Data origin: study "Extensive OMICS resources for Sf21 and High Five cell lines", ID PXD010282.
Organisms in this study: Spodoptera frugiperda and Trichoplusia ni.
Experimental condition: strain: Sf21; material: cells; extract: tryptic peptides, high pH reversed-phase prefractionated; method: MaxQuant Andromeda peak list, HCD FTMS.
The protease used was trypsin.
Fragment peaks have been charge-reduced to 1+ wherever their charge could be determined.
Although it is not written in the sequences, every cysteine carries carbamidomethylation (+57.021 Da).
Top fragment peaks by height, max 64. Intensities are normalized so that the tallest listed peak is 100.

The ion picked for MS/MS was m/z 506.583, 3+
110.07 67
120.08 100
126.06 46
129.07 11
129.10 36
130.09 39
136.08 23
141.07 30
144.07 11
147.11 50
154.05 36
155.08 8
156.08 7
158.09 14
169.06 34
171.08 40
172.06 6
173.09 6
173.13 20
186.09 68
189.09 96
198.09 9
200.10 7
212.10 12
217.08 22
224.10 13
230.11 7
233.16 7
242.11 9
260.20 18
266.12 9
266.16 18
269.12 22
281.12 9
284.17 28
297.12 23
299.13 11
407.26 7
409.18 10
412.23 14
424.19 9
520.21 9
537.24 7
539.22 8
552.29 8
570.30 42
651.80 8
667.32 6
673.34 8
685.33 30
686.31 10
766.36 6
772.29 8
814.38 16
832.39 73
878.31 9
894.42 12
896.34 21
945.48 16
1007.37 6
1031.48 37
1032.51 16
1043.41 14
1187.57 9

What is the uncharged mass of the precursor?
1516.727 Da, found by subtracting 1.00728 from the m/z and multiplying the difference by 3.

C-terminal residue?
K, that is, lysine.

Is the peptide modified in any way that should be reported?
No, nothing to report.

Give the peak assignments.
147.11: y1 +K; 284.17: y2 +H; 412.23: y4 +GA; 570.30: y6 +GT; 685.33: y7 +D; 832.39: y8 +F; 945.48: y9 +I; 1032.51: y10 +S; 186.09: b2 +AN; 686.31: b15++; 129.10: y1-H2O; 130.09: y1-NH3; 266.16: y2-H2O; 552.29: y6-H2O; 667.32: y7-H2O; 814.38: y8-H2O; 1187.57: y12-NH3; 169.06: b2-NH3; 297.12: b4-NH3; 158.09: a2; 129.07: internal-AG; 155.08: internal-AT-H2O; 171.08: internal-TS-H2O; 173.09: internal-AT; 189.09: internal-TS; 200.10: internal-AGA; 212.10: internal-GAT-H2O; 230.11: internal-GAT; 266.12: internal-GAH; 110.07: immonium H; 120.08: immonium F

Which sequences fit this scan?
ANAGATSIFDGTGAHK (near certain)

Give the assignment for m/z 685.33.
mz=685.33; ion=y7; description=the last 7 residues (DGTGAHK), charge 1+

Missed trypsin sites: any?
None.

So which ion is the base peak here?
The ion immonium F gives the peak at m/z 120.08; it corresponds to the immonium ion of phenylalanine.